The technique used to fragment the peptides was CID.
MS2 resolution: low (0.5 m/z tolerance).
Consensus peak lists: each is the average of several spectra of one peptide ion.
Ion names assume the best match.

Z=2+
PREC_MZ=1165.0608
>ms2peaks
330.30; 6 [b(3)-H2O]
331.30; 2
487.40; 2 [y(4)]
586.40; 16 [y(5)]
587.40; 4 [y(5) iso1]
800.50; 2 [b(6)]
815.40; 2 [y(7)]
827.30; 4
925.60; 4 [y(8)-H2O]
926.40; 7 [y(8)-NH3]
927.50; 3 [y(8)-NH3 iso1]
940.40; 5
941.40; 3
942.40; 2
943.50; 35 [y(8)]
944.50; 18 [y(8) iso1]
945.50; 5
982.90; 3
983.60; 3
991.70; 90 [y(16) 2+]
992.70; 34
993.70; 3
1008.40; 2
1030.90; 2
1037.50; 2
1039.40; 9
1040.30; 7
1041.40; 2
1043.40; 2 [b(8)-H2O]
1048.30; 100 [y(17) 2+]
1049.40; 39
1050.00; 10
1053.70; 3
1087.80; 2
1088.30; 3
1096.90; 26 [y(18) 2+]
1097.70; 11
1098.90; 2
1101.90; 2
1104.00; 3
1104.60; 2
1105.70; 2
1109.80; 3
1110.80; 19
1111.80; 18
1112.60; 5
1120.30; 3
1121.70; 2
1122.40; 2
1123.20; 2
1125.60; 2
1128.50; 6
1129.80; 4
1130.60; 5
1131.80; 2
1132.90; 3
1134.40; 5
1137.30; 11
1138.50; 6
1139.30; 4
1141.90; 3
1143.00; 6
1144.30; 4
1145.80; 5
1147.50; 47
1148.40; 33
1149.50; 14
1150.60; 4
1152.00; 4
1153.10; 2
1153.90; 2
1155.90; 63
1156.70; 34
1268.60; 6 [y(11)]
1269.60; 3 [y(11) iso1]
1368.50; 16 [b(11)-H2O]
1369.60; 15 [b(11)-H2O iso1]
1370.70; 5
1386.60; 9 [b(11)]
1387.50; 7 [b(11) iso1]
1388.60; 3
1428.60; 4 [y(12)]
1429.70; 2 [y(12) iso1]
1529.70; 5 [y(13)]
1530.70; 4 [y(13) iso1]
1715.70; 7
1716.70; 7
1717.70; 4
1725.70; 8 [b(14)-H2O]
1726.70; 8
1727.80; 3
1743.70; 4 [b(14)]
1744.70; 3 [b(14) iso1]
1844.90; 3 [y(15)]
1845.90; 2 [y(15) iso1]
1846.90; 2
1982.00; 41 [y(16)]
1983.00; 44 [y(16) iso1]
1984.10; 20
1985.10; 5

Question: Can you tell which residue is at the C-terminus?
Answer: Arginine (R).

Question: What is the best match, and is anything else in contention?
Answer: HPLHEWTC[Carbamidomethyl]LPDQNDVIQAR [near certain]

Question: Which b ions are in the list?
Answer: b6, b11 and b14.